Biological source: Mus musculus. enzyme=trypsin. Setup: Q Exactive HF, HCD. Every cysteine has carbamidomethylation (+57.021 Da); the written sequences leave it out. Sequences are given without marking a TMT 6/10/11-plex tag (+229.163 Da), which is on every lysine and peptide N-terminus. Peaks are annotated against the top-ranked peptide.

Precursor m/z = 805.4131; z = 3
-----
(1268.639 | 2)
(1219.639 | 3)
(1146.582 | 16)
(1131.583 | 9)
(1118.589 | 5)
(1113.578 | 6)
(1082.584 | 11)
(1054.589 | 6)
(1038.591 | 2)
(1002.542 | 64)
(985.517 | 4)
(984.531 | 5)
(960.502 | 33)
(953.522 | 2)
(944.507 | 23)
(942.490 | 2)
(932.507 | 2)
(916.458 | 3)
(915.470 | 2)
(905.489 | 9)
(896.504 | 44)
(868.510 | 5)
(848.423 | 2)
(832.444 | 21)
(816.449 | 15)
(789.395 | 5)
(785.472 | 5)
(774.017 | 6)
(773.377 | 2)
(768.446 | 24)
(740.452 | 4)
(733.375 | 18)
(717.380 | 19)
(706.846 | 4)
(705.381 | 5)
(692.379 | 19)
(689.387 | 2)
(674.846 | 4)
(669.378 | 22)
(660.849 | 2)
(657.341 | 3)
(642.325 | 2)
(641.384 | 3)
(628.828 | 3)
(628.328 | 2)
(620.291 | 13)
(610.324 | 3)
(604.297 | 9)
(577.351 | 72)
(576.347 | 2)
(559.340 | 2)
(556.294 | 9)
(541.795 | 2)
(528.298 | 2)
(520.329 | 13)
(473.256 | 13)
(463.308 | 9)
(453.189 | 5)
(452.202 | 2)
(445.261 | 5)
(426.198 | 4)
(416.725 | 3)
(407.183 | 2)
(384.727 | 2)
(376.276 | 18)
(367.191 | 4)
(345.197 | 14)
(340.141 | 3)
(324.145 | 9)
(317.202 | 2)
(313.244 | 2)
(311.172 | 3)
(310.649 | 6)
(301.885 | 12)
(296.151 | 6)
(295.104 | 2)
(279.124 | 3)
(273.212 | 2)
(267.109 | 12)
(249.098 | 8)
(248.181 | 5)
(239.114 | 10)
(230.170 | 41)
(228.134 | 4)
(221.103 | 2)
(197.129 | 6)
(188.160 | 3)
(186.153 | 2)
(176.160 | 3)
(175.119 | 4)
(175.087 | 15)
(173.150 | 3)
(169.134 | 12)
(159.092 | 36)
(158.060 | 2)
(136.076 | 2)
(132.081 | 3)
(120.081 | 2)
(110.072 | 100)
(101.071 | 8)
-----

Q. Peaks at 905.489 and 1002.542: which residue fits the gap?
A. The spacing comes out at 97.053. That corresponds to proline (P), residue mass 97.053.

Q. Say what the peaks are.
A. 110.07 is immonium H, 577.35 is y4, 1002.54 is y8, 896.50 is b6-CH4SO, 230.17 is cleaved tag, 159.09 is immonium W, 960.50 is b6, 768.45 is b5-CH4SO, 669.38 is b4-CH4SO, 832.44 is b5, 692.38 is y5, 733.38 is b4, 376.28 is y1, 1146.58 is b7, 345.20 is b1, 473.26 is b2, 520.33 is y3, 620.29 is b3, 267.11 is int. HE, 169.13 is int. PV-CO, 1082.58 is b7-CH4SO, 239.11 is int. HE-CO, 324.15 is int. WH, 556.29 is b3-CH4SO, 905.49 is y7, 463.31 is y2, 1131.58 is y9, 101.07 is immonium Q, 249.10 is int. HE-H2O, 296.15 is int. WH-CO, 197.13 is int. PV, 1113.58 is y9-H2O, 1118.59 is a7, 705.38 is a4, 984.53 is y8-H2O, 453.19 is int. WHE, 445.26 is a2, 789.40 is y6-NH3, 228.13 is int. VQ, 985.52 is y8-NH3, 706.85 is b9^2, 426.20 is int. PVND, 1219.64 is b8-CH4SO, 311.17 is int. PVN, 1268.64 is y10, 932.51 is a6, 317.20 is a1, 642.33 is b8^2, 559.34 is y4-H2O, 942.49 is b6-H2O, 452.20 is int. QWH

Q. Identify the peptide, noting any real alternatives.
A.
  DQM(+15.99)LVQWHEPVNDGGSK 0.99

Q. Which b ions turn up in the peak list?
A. b1, b2, b3, b4, b5, b6, b7, b8 and b9.

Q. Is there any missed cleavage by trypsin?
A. No missed cleavages.

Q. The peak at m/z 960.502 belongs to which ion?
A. Peak at m/z 960.502, assigned b6: the first 6 residues (DQMLVQ), charge 1+.

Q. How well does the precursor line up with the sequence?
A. The m/z should be 805.4107 in theory, so the error is +3.0 ppm.